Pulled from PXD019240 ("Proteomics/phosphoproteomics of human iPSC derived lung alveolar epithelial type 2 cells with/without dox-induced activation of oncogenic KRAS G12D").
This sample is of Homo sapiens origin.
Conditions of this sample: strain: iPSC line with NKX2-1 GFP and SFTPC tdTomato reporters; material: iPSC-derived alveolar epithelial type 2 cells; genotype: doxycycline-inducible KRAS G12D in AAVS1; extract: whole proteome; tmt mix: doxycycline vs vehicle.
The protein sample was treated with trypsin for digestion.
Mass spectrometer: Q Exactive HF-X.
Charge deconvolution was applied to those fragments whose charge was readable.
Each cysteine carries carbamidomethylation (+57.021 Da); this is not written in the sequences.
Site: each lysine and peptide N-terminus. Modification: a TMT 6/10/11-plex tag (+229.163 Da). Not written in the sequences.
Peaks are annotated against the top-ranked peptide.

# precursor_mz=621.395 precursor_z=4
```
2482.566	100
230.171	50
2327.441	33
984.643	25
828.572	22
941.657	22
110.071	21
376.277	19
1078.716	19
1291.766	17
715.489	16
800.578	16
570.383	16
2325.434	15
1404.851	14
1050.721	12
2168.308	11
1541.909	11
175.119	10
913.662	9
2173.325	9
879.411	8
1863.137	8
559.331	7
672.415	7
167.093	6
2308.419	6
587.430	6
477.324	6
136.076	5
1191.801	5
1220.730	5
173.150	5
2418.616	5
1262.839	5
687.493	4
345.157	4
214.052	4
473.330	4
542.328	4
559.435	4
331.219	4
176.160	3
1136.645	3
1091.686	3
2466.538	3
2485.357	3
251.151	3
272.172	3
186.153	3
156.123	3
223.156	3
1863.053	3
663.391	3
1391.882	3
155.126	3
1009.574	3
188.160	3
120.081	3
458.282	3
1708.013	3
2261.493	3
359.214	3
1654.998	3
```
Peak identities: y1 +K = 376.277, y2 +T = 477.324, y5 +EKQ = 1091.686, y6 +E = 1220.730, y7 +A = 1291.766, y8 +L = 1404.851, y9 +H = 1541.909, y10 +L = 1654.998, b1 +K = 587.430, b2 +Q = 715.489, b3 +L = 828.572, b4 +L = 941.657, b5 +H = 1078.716, b6 +L = 1191.801, b7 +A = 1262.839, b8 +E = 1391.882, a1 = 559.435, a2 = 687.493, a3 = 800.578, a4 = 913.662, a5 = 1050.721, precursor = 2482.566, imm(H) = 110.071, intact tag = 230.171
Interpretation: KQLLHLAEEKQTK
Posterior probability: 99%
Modifications: only the fixed ones
Molecular formula: C101[13C]16H200N24[15N]4O29
Calculated monoisotopic mass: 2481.5454 Da
Matched intensity: 61%
Bond coverage: 10 of 12